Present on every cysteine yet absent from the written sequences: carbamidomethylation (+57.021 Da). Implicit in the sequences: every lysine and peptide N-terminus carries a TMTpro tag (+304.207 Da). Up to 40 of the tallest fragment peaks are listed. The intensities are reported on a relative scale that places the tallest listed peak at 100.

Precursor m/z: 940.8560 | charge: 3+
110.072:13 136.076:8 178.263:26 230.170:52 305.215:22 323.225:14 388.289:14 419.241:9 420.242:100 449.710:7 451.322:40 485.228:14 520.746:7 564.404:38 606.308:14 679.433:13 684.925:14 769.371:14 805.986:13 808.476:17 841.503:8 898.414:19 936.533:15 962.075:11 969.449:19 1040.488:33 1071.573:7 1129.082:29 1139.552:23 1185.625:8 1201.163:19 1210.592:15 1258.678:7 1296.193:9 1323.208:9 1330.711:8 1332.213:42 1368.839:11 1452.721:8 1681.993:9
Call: N[Deamidated]GEYEAAVALEKQEDLK, 0.99
Molecular formula: C106[13C]21H205N23[15N]6O41
Precursor mass error: +3.1 ppm
Bond coverage: 14 of 16
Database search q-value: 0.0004
Protein's organism: Mus musculus
Neutral mass: 2819.546 Da
Stretches of unproven order: G2-E3, L10-E11
Peaks accounted for: {"imm Y": 136.076, "tag ion": 305.215, "b1": 420.242, "y1": 451.322, "y2": 564.404, "b3": 606.308, "y3": 679.433, "y6^2": 684.925, "b4": 769.371, "y8^2": 805.986, "y4": 808.476, "y9^2": 841.503, "b5": 898.414, "y5": 936.533, "y12^2": 962.075, "b6": 969.449, "b7": 1040.488, "b14^2": 1071.573, "b15^2": 1129.082, "b8": 1139.552, "b16^2": 1185.625, "y16^2": 1201.163, "b9": 1210.592, "y6": 1368.839, "b11": 1452.721, "y9": 1681.993}

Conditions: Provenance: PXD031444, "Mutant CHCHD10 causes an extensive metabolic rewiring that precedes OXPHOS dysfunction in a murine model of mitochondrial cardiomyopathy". This sample is of Mus musculus origin. Experimental condition: material: heart. The peptides come from proteins digested with trypsin. Instrument: Orbitrap Fusion Lumos, HCD.